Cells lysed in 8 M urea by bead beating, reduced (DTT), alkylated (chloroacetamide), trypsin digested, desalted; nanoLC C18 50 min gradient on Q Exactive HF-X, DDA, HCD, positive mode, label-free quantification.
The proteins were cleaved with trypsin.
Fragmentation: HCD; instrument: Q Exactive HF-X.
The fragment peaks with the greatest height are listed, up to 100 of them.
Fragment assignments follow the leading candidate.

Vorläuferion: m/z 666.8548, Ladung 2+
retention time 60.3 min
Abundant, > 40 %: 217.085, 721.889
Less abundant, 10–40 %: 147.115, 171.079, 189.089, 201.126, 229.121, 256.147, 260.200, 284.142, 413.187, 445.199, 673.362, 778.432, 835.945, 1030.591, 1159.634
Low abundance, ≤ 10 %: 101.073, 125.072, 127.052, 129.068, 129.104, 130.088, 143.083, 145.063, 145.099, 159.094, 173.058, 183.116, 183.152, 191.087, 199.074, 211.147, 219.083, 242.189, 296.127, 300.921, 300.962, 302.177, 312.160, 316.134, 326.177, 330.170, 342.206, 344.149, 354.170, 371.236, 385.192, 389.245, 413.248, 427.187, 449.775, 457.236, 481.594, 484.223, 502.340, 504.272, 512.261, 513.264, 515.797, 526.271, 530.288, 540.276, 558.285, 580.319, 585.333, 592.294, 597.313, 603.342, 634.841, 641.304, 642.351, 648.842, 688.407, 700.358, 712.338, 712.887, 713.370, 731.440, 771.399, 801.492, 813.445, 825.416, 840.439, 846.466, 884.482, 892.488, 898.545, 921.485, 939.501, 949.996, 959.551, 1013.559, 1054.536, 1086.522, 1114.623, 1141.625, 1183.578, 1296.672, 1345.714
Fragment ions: 502.340 y4; 688.407 y6 +AD; 801.492 y7 +I; 898.545 y8 +P; 449.775 y8^2; 1114.623 y10 +TD; 219.083 b2 +SM; 191.087 a2
Match: SMTDPIADLLTR (prob. 90%)
Molecular formula: C56H97N15O20S; Calculated monoisotopic mass: 1331.6755 Da; Mass error: +14.7 ppm; Bonds covered: 5 of 11; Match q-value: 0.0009; Neutral mass: 1331.695 Da